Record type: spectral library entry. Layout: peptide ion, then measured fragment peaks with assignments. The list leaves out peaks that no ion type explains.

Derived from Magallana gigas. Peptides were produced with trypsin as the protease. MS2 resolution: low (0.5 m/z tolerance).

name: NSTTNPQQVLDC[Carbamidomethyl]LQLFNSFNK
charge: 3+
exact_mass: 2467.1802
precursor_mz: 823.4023
mass: [495.30,500.23,518.24,609.34,756.42,757.43,799.63,800.59,857.14,869.50,870.49,871.38,930.67,953.47,970.60,971.57,976.20,987.75,997.49,1031.11,1033.30,1083.59,1198.66]
rel_int: [18,22,24,37,64,23,28,31,100,45,17,17,37,14,56,24,90,21,33,37,25,42,19]
ann: ["y(4)","b(5)-18","b(5)","y(5)","y(6)","y(6) M+1","y(13)^2+","b(14)^2+","b(15)^2+","y(7)","y(7) M+1","b(8)","b(16)^2+","b(9)-17","b(9)","b(9) M+1","y(16)^2+","b(17)^2+","y(8)","b(18)^2+","y(17)^2+","b(10) or y(18)^2+","b(11)"]
Confidence in the match: 0.99

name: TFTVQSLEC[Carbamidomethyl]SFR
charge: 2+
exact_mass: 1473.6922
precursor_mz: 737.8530
mass: [221.26,249.20,332.22,350.26,409.31,431.22,449.34,513.71,559.32,569.25,570.23,577.30,604.75,613.87,646.25,698.30,699.33,729.02,759.39,777.52,811.42,812.40,888.47,898.41,899.40,1009.46,1026.43,1027.44,1125.54,1126.57,1226.56,1227.56]
rel_int: [6,5,14,7,11,25,6,6,13,33,8,9,9,23,5,49,11,100,8,6,24,10,8,72,27,6,62,27,14,5,21,10]
ann: ["a(2)","b(2)","b(3)-18","b(3)","y(3)","b(4)-18","b(4)","y(8)^2+","b(5)-18","y(4)","y(4) M+1","b(5)","y(10)-18^2+","y(10)^2+","b(6)-18","y(5)","y(5) M+1","precursor-18^2+","b(7)-18","b(7)","y(6)","y(6) M+1","b(8)-18","y(7)","y(7) M+1","y(8)-17","y(8)","y(8) M+1","y(9)","y(9) M+1","y(10)","y(10) M+1"]
Confidence in the match: 0.99